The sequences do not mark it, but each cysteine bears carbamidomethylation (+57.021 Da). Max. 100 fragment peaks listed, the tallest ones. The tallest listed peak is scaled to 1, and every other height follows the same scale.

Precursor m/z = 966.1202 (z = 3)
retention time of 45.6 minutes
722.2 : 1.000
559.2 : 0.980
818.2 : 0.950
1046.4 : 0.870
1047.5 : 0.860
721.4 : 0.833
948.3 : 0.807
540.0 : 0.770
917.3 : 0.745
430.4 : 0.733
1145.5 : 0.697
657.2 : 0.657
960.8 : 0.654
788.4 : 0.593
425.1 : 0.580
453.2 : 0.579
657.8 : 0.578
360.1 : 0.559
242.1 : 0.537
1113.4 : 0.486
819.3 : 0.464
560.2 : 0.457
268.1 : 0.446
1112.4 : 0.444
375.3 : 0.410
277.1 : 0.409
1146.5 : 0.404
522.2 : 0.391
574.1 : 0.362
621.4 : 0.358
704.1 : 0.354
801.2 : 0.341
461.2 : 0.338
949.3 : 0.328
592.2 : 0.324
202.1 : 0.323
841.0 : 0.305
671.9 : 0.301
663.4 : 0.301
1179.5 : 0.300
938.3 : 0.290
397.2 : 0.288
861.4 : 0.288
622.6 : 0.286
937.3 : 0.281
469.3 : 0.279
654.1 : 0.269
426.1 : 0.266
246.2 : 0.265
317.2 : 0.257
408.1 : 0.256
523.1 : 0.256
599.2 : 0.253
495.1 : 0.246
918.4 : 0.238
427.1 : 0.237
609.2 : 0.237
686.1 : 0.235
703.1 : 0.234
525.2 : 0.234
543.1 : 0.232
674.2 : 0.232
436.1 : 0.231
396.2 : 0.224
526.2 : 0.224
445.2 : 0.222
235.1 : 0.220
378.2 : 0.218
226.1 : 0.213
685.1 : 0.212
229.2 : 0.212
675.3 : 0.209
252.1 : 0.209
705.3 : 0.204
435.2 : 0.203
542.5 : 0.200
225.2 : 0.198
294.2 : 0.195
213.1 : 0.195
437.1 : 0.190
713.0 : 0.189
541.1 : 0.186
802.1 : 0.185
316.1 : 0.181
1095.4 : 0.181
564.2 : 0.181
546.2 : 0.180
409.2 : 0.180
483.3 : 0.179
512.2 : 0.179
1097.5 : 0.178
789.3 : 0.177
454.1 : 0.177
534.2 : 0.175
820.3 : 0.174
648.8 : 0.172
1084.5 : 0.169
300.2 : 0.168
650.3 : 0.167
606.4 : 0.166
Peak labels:
559.2 y5
818.2 b7
1046.4 y9
721.4 y13^2+
917.3 y8
1145.5 y10
657.2 y12^2+
788.4 y7
453.2 b4
819.3 b7 iso1
560.2 y5 iso1
1112.4 b9
1146.5 y10 iso1
621.4 b10^2+
202.1 b2
841.0 b14^2+
671.9 b11^2+
1179.5 y20^2+
937.3 a8
246.2 y2
317.2 y3
918.4 y8 iso1
674.2 y6
436.1 b4-NH3
316.1 b3
483.3 b8^2+
1097.5 y19^2+
789.3 y7 iso1
454.1 b4 iso1
Putative peptide: NSNHSYDFFETIKPAVEENDELAAR [0.99]
Modifications: none | Chemical formula: C126H186N34O45 | Calculated monoisotopic mass: 2895.3311 Da | Matched intensity: 36% | Bonds covered: 21 of 24 | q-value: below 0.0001 | Protein match: Uncharacterized protein YppE (yppE, P50833) | Protein's organism: Bacillus subtilis | Measured neutral mass: 2895.339 Da

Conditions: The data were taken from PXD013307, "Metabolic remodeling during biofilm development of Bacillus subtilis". The sample is from Bacillus subtilis subsp. subtilis NCIB 3610 = ATCC 6051 = DSM 10. Sample conditions: strain: NCIB 3610; material: pellicle biofilm cells; time: 32 h. The digestion used trypsin. Tandem mass spectra were obtained by HCD. Fragment tolerance: 0.5 m/z.